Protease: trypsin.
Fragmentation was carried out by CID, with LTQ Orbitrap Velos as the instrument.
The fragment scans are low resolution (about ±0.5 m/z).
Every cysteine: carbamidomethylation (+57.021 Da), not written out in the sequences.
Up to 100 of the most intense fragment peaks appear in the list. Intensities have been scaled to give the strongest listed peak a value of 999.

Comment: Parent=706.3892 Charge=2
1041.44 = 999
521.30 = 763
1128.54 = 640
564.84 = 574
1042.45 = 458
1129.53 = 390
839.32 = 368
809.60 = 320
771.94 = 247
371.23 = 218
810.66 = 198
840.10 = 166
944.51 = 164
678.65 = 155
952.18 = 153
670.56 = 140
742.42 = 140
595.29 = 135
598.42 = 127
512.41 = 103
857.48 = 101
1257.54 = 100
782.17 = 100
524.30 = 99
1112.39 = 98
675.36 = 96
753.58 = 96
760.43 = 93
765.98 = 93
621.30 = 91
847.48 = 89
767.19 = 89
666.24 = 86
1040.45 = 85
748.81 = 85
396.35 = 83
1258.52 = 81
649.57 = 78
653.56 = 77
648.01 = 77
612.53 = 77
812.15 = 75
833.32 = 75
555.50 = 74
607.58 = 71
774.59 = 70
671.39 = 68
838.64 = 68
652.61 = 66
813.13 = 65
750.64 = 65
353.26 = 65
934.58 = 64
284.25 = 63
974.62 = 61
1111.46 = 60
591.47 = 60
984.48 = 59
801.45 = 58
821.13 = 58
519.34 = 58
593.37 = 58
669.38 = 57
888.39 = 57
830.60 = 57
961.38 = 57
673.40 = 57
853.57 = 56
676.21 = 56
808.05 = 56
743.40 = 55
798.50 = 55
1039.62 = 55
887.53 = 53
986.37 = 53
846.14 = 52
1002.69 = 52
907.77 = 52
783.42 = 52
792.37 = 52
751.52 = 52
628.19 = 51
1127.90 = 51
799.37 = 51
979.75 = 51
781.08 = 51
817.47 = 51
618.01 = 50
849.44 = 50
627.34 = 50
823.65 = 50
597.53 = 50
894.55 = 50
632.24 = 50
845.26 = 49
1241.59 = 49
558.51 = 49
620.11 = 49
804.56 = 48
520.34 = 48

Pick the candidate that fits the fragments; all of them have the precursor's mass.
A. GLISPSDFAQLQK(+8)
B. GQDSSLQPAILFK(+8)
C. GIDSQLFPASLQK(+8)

It is A, GLISPSDFAQLQK(+8). Matches (b and y ions) = 19 for A, 4 for B and 8 for C.

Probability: 99%
Marked peaks: 284.25 is b3 | 353.26 is b4-H2O | 371.23 is b4 | 396.35 is y3 | 512.41 is y9-H2O 2+ | 521.30 is y9 2+ | 524.30 is y4 | 564.84 is y10 2+ | 595.29 is y5 | 621.30 is y11 2+ | 742.42 is y6 | 743.40 is y6 isotope | 817.47 is b8 | 857.48 is y7 | 888.39 is b9 | 944.51 is y8 | 1041.44 is y9 | 1042.45 is y9 isotope | 1128.54 is y10 | 1241.59 is y11 | 1257.54 is b12 | 1258.52 is b12 isotope